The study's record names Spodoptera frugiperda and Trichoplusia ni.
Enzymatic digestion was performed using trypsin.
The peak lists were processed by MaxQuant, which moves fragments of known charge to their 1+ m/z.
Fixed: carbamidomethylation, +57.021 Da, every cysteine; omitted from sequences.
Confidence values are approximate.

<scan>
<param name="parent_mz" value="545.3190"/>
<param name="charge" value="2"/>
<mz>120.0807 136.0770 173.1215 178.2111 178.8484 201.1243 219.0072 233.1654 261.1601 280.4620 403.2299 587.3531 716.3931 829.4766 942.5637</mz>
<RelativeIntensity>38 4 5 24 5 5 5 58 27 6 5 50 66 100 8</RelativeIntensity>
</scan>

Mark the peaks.
* 403.2299 = y3 +EVR
* 587.3531 = y5 +AL
* 716.3931 = y6 +E
* 829.4766 = y7 +L
* 942.5637 = y8 +L
* 261.1601 = b2 +FL
* 233.1654 = a2
* 120.0807 = imm F

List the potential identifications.
FLLEALEVR
Confidence: very high
Runners-up: -

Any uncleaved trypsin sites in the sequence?
Zero.

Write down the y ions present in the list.
y3, y5, y6, y7 and y8.

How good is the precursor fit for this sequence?
Compared with the calculated m/z (545.3188), the error amounts to +0.4 ppm.